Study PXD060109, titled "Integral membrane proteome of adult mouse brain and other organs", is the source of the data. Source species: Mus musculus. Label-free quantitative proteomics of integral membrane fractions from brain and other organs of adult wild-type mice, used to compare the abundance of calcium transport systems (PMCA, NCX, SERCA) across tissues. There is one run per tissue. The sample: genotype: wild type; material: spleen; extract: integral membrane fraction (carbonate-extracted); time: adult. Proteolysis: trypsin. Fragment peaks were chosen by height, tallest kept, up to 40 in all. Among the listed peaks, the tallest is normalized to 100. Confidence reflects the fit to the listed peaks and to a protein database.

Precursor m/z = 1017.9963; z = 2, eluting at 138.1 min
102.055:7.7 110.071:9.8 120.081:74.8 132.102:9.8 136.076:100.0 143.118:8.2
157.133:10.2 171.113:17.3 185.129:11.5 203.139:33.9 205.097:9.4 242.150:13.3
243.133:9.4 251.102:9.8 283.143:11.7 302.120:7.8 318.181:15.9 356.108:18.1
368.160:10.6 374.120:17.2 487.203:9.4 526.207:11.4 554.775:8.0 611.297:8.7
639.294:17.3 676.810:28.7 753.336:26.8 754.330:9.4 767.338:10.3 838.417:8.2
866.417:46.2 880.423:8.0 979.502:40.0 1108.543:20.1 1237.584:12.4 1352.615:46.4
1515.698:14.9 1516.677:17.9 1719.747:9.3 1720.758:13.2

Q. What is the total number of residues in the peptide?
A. It has 17 residues.

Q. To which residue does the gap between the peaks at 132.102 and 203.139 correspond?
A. Subtraction gives 71.037, which matches the residue mass of alanine (A) (71.037).

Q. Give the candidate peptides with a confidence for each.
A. VC[+57.0215]EHLNLLEEDYFGLAL
Probability correct: 99%

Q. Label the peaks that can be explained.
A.
- imm E, 102.055
- imm H, 110.071
- imm F, 120.081
- y1, 132.102
- imm Y, 136.076
- int. GL-CO, 143.118
- int. GL, 171.113
- y2-H2O, 185.129
- y2, 203.139
- int. FG, 205.097
- int. GLA, 242.150
- int. LE, 243.133
- int. FGL, 318.181
- int. EED-H2O, 356.108
- int. YFG, 368.160
- int. EED, 374.120
- int. LEED, 487.203
- b4, 526.207
- b9(2+), 554.775
- a5, 611.297
- b5, 639.294
- b11(2+), 676.810
- b6, 753.336
- b7, 866.417
- b8, 979.502
- b9, 1108.543
- b10, 1237.584
- b11, 1352.615

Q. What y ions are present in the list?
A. y1 and y2.